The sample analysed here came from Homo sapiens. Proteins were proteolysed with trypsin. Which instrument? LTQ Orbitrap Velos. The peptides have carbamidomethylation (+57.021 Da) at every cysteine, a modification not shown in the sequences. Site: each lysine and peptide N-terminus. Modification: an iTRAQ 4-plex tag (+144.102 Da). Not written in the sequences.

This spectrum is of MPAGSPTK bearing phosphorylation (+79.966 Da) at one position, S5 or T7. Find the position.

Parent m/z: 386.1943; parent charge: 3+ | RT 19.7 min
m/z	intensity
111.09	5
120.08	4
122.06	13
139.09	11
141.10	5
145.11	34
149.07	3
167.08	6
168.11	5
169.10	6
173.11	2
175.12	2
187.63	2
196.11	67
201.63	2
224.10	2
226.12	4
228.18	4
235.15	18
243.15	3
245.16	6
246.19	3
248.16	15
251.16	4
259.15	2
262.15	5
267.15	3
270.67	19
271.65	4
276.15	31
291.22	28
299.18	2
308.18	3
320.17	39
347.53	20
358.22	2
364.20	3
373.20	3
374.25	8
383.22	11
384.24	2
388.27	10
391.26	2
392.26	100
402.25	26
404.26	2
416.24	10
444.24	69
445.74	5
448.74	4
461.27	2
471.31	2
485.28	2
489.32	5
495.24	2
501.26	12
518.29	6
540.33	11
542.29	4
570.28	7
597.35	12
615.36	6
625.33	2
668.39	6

S5 fits y_3++ at 245.16, y_2 at 392.26 and y_3 at 489.32; the alternative, T7, fails to. Modification site S5, peptide MPAGS(+79.97)PTK.

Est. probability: 0.99
Labelled peaks:
int PA-CO: 141.10
whole tag: 145.11
int PA: 169.10
y_2-H2O++: 187.63
int PAG: 226.12
y_3++: 245.16
a_1: 248.16
b_1: 276.15
y_1: 291.22
y_5-H3PO4++: 308.18
b_2: 373.20
y_2-H2O: 374.25
y_2: 392.26
a_3: 416.24
b_3: 444.24
y_3-H2O: 471.31
y_3: 489.32
b_4: 501.26
b_5-H3PO4: 570.28
y_5-H3PO4: 615.36